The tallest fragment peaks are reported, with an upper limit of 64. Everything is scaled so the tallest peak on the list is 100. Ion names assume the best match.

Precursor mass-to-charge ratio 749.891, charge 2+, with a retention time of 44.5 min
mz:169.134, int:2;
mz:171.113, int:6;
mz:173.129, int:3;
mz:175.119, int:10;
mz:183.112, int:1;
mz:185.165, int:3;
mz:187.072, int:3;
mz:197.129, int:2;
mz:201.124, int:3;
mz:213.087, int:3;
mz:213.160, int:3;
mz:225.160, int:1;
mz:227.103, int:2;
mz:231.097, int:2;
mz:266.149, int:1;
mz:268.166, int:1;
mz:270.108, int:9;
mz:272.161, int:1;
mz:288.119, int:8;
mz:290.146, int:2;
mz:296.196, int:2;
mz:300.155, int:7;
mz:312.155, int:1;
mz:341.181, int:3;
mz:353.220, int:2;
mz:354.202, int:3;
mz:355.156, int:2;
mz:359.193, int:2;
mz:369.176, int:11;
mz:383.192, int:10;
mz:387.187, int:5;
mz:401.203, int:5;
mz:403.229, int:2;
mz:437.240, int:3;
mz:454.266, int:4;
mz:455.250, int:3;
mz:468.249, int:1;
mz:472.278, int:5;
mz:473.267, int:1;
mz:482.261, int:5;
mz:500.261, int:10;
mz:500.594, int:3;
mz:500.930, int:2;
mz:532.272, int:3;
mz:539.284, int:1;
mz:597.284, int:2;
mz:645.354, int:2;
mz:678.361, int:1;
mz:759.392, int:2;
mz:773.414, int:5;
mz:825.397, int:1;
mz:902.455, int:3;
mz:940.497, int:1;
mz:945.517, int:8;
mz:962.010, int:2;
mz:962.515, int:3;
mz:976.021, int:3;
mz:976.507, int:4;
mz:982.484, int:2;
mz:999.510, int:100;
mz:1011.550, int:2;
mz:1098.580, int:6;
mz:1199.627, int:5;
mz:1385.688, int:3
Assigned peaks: y1 +R (175.12), y2 +D (290.15), y3 +I (403.23), y4 +E (532.27), y5 +L (645.35), y6 +Q (773.41), y7 +E (902.46), y8 +P (999.51), y8++ (500.26), y9 +V (1098.58), y10 +T (1199.63), y12 +GE (1385.69), b2 +IG (171.11), b3 +E (300.16), b4 +T (401.20), y8-NH3 (982.48), b4-H2O (383.19), b5-H2O (482.26), a3 (272.16), internal-VP-CO (169.13), internal-TV-CO (173.13), internal-TV-H2O (183.11), internal-GE (187.07), internal-VP (197.13), internal-TV (201.12), internal-ET-H2O (213.09), internal-PE (227.10), internal-ET (231.10), internal-GET-H2O (270.11), internal-GET (288.12), internal-GETV (387.19), internal-PEQLE (597.28)
Potential peptides:
1. IGETVPEQLEIDR, 0.99
Mods: none
Molecular formula: C64H107N17O24
Theoretical neutral mass: 1497.7675 Da
Intensity explained: 73%
Bond coverage: 12 of 12
Species: Frankia alni
Order not fixed by the main ion series: none

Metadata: Sample: Frankia alni ACN14a. The sample: strain: ACN14a. Protein cleavage by trypsin. Instrument | Q Exactive.